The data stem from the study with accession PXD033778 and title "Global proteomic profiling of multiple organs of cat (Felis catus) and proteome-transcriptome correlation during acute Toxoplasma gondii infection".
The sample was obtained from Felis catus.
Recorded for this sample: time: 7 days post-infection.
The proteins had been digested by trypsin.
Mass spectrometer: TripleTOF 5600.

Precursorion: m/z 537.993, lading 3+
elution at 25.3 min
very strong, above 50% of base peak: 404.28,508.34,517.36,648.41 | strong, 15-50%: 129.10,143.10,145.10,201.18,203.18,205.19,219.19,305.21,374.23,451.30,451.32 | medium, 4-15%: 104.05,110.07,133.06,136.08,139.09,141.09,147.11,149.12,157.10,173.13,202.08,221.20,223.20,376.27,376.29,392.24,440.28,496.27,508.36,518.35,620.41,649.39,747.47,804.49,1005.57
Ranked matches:
#1 [iTRAQ8plex]-VIMVGSGGVGK[iTRAQ8plex] [very high, 99%]
Chemical formula: C57[13C]14H126N18[15N]2O19S; Intensity explained: 58%; Backbone bonds with an ion: 7 of 10; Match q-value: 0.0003; Residues the ladder does not order: S6-G8, G10-K11
Fragment matches: 104.05 Imm-M; 129.10 internal VG-CO; 157.10 internal VG; 202.08 internal GSG; 305.21 whole tag; 376.29 a1; 404.28 b1; 508.34 y2; 517.36 b2; 620.41 a3; 648.41 b3; 747.47 b4; 804.49 b5; 1005.57 b8